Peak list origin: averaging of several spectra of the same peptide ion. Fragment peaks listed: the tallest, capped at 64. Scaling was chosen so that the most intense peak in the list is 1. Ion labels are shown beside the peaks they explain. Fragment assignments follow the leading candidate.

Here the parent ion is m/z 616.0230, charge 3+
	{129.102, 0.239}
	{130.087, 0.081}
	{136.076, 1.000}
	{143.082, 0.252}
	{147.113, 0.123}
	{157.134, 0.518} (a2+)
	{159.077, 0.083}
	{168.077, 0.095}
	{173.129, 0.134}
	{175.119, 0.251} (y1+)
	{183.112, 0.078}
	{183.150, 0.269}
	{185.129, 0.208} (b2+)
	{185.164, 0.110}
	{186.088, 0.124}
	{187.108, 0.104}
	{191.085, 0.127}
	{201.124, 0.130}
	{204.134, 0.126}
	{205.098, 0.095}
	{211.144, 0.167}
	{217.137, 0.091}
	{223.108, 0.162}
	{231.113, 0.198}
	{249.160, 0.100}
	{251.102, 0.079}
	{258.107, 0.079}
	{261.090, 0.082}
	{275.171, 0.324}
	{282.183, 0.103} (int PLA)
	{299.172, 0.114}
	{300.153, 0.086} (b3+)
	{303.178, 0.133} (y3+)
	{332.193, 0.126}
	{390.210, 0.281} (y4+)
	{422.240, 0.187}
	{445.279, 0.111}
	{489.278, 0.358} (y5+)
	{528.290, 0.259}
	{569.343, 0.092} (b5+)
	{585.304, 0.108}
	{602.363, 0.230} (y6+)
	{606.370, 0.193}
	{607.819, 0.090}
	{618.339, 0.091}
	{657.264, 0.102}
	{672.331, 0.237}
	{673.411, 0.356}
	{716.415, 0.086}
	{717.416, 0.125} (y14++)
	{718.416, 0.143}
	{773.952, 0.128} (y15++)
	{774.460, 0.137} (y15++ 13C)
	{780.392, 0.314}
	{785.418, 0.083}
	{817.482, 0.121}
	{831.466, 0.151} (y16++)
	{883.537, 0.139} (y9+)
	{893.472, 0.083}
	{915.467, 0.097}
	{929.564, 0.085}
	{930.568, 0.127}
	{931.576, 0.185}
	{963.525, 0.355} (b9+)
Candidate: ALDIRPPAQ(+0.98)PLALVSGAR
Match confidence: 99%
Modifications: deamidation on Q9; Theoretical neutral mass: 1845.0472 Da; Intensity explained: 30%; Cleavages seen: 10 of 17; Source protein: Outer membrane protein assembly factor BamC (bamC, P0A903); Position in protein: 79-96; Order taken from the database: A1-L2, P6-Q9, P10-A12, G16-A17

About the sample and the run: Sample from Escherichia coli. Fragmentation technique: HCD.